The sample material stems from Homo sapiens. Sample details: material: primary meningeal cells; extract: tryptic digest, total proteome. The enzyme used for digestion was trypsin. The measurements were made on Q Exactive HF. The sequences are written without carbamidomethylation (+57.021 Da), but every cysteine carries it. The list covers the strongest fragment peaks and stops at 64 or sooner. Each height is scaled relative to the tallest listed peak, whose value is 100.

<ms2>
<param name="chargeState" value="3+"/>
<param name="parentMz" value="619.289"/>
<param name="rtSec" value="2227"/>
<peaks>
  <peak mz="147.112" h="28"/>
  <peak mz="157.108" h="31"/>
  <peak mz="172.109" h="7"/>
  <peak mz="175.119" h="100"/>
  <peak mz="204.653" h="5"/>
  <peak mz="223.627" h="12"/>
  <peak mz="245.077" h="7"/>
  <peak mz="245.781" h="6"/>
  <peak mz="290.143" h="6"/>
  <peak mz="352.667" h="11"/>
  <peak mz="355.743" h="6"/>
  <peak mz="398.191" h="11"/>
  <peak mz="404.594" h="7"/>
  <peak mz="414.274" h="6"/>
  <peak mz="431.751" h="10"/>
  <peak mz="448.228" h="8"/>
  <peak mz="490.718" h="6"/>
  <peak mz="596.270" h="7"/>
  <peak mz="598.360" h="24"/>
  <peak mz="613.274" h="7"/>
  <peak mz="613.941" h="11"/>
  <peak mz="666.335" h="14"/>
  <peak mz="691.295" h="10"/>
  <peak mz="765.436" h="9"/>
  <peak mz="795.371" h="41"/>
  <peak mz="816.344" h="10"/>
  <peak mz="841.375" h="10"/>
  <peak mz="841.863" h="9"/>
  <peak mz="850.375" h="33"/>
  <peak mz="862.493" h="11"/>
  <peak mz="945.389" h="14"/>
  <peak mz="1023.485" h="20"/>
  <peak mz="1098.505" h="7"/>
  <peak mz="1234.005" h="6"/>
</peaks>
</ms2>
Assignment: RHATAEEVEEEERDR, 0.99
PTMs: none; Chemical formula: C73H118N26O31; Calculated monoisotopic mass: 1854.8456 Da; Bond coverage: 8 of 14; Taxon: Homo sapiens; Neutral mass: 1854.845 Da
Peaks accounted for:
157.108  y1-H2O
175.119  y1
223.627  y3^2
290.143  y2
352.667  y5^2
398.191  b7^2
613.274  precursor-H2O^3
666.335  b6
795.371  b7
816.344  y6-NH3
841.375  b14^2
841.863  y14-NH3^2
850.375  y14^2
945.389  y7-NH3
1023.485  b9